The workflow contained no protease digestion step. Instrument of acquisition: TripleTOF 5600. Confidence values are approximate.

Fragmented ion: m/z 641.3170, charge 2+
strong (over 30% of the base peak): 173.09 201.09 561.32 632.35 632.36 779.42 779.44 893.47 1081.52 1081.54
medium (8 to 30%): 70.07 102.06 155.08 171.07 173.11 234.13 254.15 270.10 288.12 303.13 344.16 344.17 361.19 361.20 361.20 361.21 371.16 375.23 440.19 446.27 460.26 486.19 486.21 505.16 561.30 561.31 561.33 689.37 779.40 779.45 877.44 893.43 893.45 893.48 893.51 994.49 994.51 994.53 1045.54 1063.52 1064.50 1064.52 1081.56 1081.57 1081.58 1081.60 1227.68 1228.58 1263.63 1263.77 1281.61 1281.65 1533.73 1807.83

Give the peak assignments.
y5 at 632.35, a2 at 173.09, b2 at 201.09, y6 at 779.42, y7 at 893.47, y9 at 1081.54, y4 at 561.31, y9-NH3 at 1064.52, y8 at 994.51, y3 at 460.26, y2-NH3 at 344.17, y2 at 361.20, b5-NH3 at 486.19, precursor at 1281.61, y9-H2O at 1063.52, internal-STN at 303.13, b4-H2O at 371.16

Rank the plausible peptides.
#1 AESTNFATVRW (secure)